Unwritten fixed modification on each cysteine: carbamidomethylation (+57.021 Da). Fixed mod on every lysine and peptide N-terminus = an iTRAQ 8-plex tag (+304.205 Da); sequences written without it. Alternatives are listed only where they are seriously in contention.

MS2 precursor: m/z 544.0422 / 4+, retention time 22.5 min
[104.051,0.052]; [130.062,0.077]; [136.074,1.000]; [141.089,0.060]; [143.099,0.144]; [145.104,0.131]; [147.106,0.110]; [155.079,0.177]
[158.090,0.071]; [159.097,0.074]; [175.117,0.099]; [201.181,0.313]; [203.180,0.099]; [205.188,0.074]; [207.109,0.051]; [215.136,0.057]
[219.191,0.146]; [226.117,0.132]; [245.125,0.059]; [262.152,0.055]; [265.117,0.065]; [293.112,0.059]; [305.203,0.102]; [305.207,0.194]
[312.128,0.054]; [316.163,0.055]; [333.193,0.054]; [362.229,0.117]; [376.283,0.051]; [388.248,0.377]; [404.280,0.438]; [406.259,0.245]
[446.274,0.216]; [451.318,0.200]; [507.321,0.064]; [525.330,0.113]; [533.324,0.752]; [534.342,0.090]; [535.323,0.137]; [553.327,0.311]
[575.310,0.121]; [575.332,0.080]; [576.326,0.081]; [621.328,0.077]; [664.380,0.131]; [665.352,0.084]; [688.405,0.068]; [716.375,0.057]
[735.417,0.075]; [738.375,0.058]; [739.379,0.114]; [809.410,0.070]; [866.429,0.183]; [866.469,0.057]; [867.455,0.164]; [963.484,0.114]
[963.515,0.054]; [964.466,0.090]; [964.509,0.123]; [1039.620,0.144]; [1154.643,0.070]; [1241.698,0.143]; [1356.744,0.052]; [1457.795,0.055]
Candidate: TFYTDSN(+0.98)GRDFIK
Conf.: leaning, 75%
Alternatives: TFYTDSNGRDFIK via the M+1 peak [doubtful, 20%]
Observed mass: 2172.140 Da
Fragment annotation, taking the likeliest candidate: 451.318 y1; 1039.620 y6; 1154.643 y7; 406.259 b1; 553.327 b2; 535.323 b2-H2O; 525.330 a2; 136.074 imm. Y

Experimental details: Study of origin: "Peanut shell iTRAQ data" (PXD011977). Biological source: Arachis hypogaea. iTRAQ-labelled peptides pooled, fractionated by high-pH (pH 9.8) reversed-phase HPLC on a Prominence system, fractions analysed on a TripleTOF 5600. Sample details: run type: fraction series; material: shell; extract: high-pH reversed-phase peptide fraction; itraq channels: mixed treatment conditions. The digestion used trypsin. The spectra were recorded on TripleTOF 5600.